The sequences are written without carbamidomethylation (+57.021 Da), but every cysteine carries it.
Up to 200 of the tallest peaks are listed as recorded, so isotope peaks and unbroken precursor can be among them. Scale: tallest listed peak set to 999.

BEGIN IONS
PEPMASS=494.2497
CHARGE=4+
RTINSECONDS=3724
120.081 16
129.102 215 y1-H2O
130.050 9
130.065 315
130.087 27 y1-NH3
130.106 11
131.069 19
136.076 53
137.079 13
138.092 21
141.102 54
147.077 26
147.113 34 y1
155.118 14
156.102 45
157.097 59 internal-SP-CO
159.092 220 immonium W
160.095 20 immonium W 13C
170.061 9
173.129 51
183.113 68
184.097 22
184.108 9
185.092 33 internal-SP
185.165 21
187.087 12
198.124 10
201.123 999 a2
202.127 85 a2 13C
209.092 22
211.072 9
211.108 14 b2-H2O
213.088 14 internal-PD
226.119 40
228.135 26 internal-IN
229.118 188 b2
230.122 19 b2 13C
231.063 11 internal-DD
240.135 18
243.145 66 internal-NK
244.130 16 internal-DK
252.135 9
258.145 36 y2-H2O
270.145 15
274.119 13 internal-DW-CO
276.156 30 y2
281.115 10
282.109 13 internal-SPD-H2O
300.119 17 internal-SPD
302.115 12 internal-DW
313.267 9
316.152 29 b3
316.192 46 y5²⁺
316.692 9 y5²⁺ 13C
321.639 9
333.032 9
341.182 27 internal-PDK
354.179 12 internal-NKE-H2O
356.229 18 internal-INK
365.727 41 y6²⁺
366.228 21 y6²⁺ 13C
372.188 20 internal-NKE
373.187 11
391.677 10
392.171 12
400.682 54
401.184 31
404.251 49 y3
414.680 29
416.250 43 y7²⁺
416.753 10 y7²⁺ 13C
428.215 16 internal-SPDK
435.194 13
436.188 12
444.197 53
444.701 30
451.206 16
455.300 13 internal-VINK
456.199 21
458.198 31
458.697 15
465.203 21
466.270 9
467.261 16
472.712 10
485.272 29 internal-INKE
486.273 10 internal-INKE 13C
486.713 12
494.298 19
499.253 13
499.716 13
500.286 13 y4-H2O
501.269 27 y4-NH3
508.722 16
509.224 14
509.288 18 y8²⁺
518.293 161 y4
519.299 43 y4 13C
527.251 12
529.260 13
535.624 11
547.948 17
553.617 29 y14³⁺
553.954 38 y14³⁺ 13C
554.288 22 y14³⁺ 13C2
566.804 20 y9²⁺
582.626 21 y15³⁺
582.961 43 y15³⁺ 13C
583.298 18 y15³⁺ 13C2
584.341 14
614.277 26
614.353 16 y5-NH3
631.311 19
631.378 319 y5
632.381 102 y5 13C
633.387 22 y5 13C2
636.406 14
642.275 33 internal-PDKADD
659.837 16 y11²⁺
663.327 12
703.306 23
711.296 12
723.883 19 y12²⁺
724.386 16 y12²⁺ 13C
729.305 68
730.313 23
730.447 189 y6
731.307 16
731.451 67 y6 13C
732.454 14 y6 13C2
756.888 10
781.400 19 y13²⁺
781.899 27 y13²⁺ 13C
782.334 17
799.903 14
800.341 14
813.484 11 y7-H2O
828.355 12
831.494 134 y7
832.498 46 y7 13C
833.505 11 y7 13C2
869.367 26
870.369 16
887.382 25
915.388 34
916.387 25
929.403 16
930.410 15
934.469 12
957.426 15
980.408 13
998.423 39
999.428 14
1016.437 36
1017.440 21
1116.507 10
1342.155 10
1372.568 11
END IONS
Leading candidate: DLSPDKADDWTVINKEK, almost certain, 99%
Modifications: none | Elemental formula: C86H136N22O31 | Theoretical neutral mass: 1972.9742 Da | Precursor error: -2.3 ppm | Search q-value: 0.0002 | Protein match: Sequestosome-1-like isoform X1 (LOC113496361, A0A7E5VT66) | Location: 413-429 | Taxon: Trichoplusia ni | Residues whose order the peaks leave open: D1-L2, A7-D8

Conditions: Species: Trichoplusia ni. Experimental condition: strain: High Five cells; material: purified recombinant human UBR4/KCMF1/CALM1 complex with copurified insect proteins; extract: HisTrap affinity and size-exclusion purification. Protein digestion was performed with Asp-N. Instrument: Orbitrap Exploris 480, HCD.